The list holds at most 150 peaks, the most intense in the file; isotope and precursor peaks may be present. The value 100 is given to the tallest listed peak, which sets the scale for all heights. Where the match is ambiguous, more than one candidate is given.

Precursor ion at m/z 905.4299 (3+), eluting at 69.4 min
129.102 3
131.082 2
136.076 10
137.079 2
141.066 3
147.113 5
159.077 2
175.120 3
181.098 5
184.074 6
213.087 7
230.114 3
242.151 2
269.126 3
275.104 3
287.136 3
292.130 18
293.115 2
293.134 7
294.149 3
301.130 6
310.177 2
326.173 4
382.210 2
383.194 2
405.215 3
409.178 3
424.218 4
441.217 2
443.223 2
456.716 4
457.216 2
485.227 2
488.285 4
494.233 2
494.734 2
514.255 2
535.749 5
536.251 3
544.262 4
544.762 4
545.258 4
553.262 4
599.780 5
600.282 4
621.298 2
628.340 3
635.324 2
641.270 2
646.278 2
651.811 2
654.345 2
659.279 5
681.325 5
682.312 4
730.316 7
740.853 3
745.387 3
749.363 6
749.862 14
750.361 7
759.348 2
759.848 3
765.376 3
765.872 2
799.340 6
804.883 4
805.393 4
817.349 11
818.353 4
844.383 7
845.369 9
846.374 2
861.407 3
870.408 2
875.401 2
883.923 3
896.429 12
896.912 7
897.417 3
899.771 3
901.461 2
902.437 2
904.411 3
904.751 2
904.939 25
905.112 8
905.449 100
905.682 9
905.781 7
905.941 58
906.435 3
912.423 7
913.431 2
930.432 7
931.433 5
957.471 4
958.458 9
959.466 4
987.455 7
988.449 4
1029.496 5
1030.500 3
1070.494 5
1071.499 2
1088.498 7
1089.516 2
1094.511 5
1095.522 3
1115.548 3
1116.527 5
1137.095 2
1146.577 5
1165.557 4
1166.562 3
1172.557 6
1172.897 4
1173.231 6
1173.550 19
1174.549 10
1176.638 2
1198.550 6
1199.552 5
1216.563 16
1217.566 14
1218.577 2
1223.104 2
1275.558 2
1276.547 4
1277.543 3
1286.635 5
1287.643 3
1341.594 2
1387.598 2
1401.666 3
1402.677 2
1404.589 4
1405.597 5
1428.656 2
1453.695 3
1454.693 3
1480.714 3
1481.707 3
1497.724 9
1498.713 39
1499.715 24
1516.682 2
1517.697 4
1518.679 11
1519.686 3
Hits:
1. YHGDSVASLGTQPDLGSALYQ[+0.9840]ENYK - 0.90
Modifications: deamidation on Q21
Chemical formula: C119H176N30O43
Calculated mass: 2713.2508 Da
Error: +6.3 ppm
Bond coverage: 20 of 24
Precursor neutral mass: 2713.268 Da
Order taken from the database: Y1-H2, G3-V6
Fragment ions:
1498.713 y13
1499.715 y13 isotope
1173.550 y10
1216.563 b12
1217.566 b12 isotope
749.862 y13^2+
817.349 b8
1174.549 y10 isotope
136.076 immonium Y
845.369 y6
958.458 y7
930.432 b9
1088.498 b11
750.361 y13^2+ isotope
730.316 b7
912.423 b9-H2O
213.087 int PD
987.455 b10
301.130 b2
1198.550 b12-H2O
799.340 b8-H2O
1116.527 y9
1070.494 b11-H2O
659.279 b6
1029.496 y8
1199.552 b12-H2O isotope
599.780 b12-H2O^2+
931.433 b9 isotope
1286.635 y11
535.749 b11-H2O^2+
147.113 y1
326.173 int PDL
424.218 y3
804.883 y14-H2O^2+
553.262 y4
959.466 a10
818.353 b8 isotope
682.312 y5
456.716 b9-H2O^2+
600.282 b12-H2O^2+ isotope
287.136 int GTQ
1401.666 y12
883.923 y16-H2O^2+
1481.707 y13-H2O isotope
409.178 b8^2+
230.114 int TQ
1480.714 y13-H2O
740.853 y13-H2O^2+
129.102 y1-H2O
269.126 int GTQ-H2O
536.251 b11-H2O^2+ isotope
141.066 int AS-H2O
1030.500 y8 isotope
1287.643 y11 isotope
913.431 b9-H2O isotope
137.079 immonium Y isotope
485.227 b10-H2O^2+
846.374 y6 isotope
870.408 b18-NH3^2+
641.270 b6-H2O
494.734 b10^2+ isotope
310.177 y2
1428.656 b14
494.233 b10^2+
383.194 int PDLG
1402.677 y12 isotope
1071.499 b11-H2O isotope
902.437 a9
457.216 b9-H2O^2+ isotope
1218.577 b12 2nd isotope
131.082 int AS-CO
159.077 int AS
293.115 int YQ[+0.9840]

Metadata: Species sampled: Homo sapiens. Sample details: clinical group: histologically normal; time: fetal; material: liver; extract: basic reversed-phase peptide fractionation; method: basic reversed-phase fractionation, LTQ Orbitrap Elite; fraction: 13. Fragmentation by HCD.